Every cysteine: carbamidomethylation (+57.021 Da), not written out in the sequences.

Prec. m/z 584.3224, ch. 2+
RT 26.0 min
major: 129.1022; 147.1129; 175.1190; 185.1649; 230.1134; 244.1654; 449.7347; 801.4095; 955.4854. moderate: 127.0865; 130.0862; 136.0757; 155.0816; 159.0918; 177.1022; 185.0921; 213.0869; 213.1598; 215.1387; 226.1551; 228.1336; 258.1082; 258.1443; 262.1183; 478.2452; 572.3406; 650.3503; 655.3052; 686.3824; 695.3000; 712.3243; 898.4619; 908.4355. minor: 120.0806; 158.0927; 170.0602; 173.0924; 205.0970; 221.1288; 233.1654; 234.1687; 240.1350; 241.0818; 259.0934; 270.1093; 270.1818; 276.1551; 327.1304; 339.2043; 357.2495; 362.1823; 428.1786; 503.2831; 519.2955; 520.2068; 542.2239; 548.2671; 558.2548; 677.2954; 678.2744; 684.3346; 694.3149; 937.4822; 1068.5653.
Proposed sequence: VLGPN[Deamidated]NTNLPK 95%
Modifications: deamidation on N5
Formula: C51H86N14O17
Monoisotopic mass: 1166.6295 Da
Precursor mass error: +0.6 ppm
Matched intensity: 62%
From protein: Importin-5 (IPO5, O00410)
Location: 1027-1037
Observed mass: 1166.630 Da
Order not shown by the fragments: T7-N8
Assignments:
147.11 → y1+
244.17 → y2+
357.25 → y3+
572.34 → y5+
686.38 → y6+
801.41 → y7+
898.46 → y8+
449.73 → y8++
955.49 → y9+
478.25 → y9++
1068.57 → y10+
213.16 → b2+
270.18 → b3+
129.10 → y1-H2O+
130.09 → y1-NH3+
226.16 → y2-H2O+
185.16 → a2+
127.09 → int GP-CO
155.08 → int GP
185.09 → int PN[Deamidated]-CO
213.09 → int PN[Deamidated]
228.13 → int NL
270.11 → int GPN[Deamidated]
327.13 → int PN[Deamidated]N
428.18 → int PN[Deamidated]NT
542.22 → int PN[Deamidated]NTN
655.31 → int PN[Deamidated]NTNL

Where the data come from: organism=Homo sapiens. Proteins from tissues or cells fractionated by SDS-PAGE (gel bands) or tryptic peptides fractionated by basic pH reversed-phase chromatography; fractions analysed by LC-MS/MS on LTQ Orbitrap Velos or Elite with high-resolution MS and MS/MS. Sample conditions: clinical group: histologically normal; time: adult; material: monocytes; extract: basic reversed-phase peptide fractionation; method: basic reversed-phase fractionation, LTQ Orbitrap Elite; fraction: 07. MS/MS fragmentation: HCD.